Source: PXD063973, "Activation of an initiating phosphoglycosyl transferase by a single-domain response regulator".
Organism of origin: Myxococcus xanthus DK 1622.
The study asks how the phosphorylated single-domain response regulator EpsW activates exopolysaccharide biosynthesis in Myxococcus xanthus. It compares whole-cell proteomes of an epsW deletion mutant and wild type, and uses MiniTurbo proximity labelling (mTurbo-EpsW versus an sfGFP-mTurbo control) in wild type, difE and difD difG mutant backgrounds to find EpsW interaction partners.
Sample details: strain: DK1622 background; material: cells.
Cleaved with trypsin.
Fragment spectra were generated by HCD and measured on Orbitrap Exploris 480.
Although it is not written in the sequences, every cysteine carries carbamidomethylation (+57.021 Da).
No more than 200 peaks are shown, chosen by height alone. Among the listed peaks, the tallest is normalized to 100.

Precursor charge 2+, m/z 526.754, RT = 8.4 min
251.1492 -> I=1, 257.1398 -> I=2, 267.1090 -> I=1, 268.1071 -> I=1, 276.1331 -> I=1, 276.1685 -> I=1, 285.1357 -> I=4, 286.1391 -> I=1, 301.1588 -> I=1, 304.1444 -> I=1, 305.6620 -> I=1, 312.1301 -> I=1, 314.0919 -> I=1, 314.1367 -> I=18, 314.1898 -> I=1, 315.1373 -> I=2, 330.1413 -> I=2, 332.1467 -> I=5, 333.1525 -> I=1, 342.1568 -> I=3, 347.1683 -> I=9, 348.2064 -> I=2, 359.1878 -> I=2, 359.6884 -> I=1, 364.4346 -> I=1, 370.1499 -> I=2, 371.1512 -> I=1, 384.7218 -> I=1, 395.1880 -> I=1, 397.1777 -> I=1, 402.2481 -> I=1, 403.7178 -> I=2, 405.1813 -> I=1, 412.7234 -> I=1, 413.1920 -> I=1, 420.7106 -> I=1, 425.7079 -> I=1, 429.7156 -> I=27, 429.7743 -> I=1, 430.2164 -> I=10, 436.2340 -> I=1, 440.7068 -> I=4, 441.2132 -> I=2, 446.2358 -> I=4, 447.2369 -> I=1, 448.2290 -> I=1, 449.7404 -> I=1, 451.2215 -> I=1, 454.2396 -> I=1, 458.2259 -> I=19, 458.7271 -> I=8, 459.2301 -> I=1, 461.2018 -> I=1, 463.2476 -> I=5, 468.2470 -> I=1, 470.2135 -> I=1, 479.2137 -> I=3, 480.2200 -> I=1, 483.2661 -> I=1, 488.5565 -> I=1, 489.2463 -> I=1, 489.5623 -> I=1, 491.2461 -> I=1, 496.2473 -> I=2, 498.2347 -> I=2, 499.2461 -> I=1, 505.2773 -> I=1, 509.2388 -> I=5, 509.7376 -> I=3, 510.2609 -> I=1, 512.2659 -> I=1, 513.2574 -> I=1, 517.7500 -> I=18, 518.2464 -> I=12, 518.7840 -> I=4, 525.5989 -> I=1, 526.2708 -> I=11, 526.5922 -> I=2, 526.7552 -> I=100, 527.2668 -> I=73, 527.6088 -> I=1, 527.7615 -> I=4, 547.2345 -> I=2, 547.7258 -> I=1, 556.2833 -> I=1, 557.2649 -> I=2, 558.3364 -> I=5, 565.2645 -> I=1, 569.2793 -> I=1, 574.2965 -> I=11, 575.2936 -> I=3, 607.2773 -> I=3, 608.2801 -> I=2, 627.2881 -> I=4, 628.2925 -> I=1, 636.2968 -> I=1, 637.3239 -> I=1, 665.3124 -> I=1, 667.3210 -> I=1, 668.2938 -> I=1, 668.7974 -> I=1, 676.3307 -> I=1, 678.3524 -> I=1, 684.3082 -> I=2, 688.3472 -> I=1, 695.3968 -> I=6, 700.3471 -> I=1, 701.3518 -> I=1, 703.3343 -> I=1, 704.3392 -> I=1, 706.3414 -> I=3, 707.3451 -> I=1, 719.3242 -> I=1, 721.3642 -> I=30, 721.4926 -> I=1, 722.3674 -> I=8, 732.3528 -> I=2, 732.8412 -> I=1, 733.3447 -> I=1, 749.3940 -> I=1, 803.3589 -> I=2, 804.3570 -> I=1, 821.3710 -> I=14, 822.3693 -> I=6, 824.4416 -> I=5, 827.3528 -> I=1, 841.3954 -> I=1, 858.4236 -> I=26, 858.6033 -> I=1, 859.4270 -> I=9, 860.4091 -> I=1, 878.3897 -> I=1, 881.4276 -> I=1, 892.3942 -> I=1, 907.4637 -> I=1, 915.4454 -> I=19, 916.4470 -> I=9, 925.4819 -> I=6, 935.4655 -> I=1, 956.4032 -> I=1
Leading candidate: HGHFQVN[Deamidated]GR
Chance of being right: 99%
Molecular formula: C45H65N17O13
Calculated monoisotopic mass: 1051.4948 Da
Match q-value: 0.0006
From protein: Small ribosomal subunit protein uS4A (rpsD1, Q1D749)
Residues the ladder does not order: none
What each peak is: int(HF-CO) 257.1398; int(FQ) 276.1331; int(HF) 285.1357; int(HF) isotope 286.1391; b5(2+) 304.1444; b3-H2O 314.1367; b3-H2O isotope 315.1373; y3-NH3 330.1413; b3 332.1467; b3 isotope 333.1525; int(GHF) 342.1568; y3 347.1683; int(HFQ) 413.1920; y7(2+) 429.7156; y7(2+) isotope 430.2164; y4 446.2358; y4 isotope 447.2369; a4 451.2215; y8(2+) 458.2259; y8(2+) isotope 458.7271; y8(2+) 2nd isotope 459.2301; b4-H2O 461.2018; int(GHFQ) 470.2135; b4 479.2137; b4 isotope 480.2200; int(HFQV) 512.2659; prec-H2O(2+) 517.7500; prec(2+) 526.7552; y5-NH3 557.2649; y5 574.2965; b5 607.2773; b5 isotope 608.2801; a6 678.3524; b6 706.3414; b6 isotope 707.3451; y6 721.3642; y6 isotope 722.3674; b7-H2O 803.3589; b7-H2O isotope 804.3570; b7 821.3710; b7 isotope 822.3693; y7-NH3 841.3954; y7 858.4236; y7 isotope 859.4270; b8 878.3897; y8 915.4454; y8 isotope 916.4470